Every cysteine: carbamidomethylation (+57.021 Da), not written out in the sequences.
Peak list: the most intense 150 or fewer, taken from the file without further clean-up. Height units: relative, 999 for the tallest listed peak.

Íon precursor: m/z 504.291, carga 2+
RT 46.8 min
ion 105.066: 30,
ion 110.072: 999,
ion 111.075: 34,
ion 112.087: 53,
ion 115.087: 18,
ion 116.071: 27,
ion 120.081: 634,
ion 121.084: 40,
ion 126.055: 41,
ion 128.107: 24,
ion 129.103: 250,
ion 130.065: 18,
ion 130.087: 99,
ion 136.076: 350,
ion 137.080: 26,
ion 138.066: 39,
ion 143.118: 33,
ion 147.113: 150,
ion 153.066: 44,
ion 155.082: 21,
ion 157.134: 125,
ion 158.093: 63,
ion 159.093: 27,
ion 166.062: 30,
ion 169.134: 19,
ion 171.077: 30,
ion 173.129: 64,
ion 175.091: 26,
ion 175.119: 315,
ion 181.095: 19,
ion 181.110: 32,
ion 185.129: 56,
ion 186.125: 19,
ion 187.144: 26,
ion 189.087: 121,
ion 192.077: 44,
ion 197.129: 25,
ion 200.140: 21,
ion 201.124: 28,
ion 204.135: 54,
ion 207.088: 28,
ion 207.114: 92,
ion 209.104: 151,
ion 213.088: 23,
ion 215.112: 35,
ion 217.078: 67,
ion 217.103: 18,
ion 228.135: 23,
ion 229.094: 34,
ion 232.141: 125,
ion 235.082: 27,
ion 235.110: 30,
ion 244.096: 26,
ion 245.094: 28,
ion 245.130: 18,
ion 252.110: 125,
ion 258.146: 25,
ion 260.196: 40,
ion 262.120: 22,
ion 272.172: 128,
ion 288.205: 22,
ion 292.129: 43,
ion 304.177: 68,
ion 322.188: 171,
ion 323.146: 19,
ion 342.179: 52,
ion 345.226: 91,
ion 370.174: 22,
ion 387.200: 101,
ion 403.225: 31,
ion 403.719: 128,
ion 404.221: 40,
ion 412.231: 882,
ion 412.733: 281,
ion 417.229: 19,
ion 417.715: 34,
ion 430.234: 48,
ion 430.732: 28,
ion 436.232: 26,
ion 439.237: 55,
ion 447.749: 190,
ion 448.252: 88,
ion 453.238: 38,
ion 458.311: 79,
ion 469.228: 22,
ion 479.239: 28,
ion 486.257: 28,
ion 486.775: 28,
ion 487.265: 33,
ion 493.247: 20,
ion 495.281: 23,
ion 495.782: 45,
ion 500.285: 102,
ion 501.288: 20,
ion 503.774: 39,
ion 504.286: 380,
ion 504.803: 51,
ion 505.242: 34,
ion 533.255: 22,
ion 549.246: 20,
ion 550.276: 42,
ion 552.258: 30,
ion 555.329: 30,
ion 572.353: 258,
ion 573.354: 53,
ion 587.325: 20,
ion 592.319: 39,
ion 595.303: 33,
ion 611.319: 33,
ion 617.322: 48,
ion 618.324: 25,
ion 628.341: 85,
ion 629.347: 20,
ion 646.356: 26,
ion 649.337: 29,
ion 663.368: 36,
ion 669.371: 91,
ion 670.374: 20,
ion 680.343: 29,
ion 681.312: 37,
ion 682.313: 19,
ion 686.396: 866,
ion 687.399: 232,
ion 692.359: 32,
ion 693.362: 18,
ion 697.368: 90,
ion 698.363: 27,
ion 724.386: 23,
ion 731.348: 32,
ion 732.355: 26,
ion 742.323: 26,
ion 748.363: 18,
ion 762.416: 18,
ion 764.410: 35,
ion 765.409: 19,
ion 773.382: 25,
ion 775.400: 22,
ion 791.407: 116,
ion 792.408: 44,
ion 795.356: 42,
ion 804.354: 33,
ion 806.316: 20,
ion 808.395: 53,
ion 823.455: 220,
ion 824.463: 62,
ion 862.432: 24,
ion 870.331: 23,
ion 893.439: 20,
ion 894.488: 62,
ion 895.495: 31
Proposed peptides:
  LAHNNLIGR (99%)
Elemental formula: C43H74N16O12; Theoretical neutral mass: 1006.5672 Da; Explained intensity: 54%; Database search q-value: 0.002; Observed mass: 1006.567 Da; Residues the ladder does not order: none
What each peak is: y1 175.12, y2 232.14, y3 345.23, y4 458.31, y5 572.35, y6 686.40, y7 823.46, y7^2+ 412.23, y8 894.49, y8^2+ 447.75, b2 185.13, b3 322.19, b4 436.23, b5 550.28, y1-17 158.09, y2-17 215.11, y5-17 555.33, y6-17 669.37, y7-17^2+ 403.72, y8-17^2+ 439.24, b3-18 304.18, a2 157.13, precursor-17^2+ 495.78, internal AH-28 181.11, internal NL-28 200.14, internal AH 209.10, internal NL 228.14, internal NN 229.09, internal HN 252.11, internal AHN 323.15, internal NNL 342.18, internal HNNL 479.24, immonium H 110.07, immonium R-17 112.09, immonium H iso1 111.08, y7-17^2+ iso1 404.22, y7^2+ iso1 412.73, y8^2+ iso1 448.25, y5 iso1 573.35, y6-17 iso1 670.37, y6 iso1 687.40, y7 iso1 824.46, y8 iso1 895.50

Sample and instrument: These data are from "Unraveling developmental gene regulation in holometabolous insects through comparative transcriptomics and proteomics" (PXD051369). organism=Bombyx mori. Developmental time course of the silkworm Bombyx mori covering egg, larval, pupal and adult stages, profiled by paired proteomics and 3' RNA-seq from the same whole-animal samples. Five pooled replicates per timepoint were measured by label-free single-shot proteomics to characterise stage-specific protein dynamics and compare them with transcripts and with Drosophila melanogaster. The sample: material: whole animal; time: pupa, day 3 post-pupation; stage: pupa. Enzyme: trypsin. MS/MS on Orbitrap Exploris 480, fragmentation by HCD.